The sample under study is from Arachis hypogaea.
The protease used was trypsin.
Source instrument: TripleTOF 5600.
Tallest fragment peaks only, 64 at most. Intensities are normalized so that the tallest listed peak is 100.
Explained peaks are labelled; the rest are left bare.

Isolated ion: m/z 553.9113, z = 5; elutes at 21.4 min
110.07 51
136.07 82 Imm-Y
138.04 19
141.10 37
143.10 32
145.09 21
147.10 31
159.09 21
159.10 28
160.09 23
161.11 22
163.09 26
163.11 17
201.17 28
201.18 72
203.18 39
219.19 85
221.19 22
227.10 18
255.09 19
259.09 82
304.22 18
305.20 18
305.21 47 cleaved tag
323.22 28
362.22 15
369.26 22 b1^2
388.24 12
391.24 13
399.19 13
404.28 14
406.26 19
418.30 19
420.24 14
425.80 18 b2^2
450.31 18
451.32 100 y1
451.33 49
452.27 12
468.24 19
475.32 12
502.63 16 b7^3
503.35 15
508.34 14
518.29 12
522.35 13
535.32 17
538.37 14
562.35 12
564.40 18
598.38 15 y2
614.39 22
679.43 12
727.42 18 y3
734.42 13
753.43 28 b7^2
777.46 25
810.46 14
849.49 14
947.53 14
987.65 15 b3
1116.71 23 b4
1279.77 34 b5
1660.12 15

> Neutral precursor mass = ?
2764.520 Da, which is the difference m/z − 1.00728 multiplied by 5.

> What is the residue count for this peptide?
Residues: 14.

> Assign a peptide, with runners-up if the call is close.
1. (+304.21)-K(+304.21)IHEYPELQYEEFK(+304.21) (99%)

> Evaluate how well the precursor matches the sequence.
Compared with the calculated m/z (553.9114), the error amounts to -0.1 ppm.

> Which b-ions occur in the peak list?
b1, b2, b3, b4, b5 and b7.

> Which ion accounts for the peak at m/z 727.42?
m/z: 727.42 | Ion: y3 | Description: the last 3 residues (EFK), charge 1+

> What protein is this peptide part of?
Peptidase M20 dimerisation domain-containing protein (Ahy_A09g046334, A0A445BPI3), residues 68 to 81.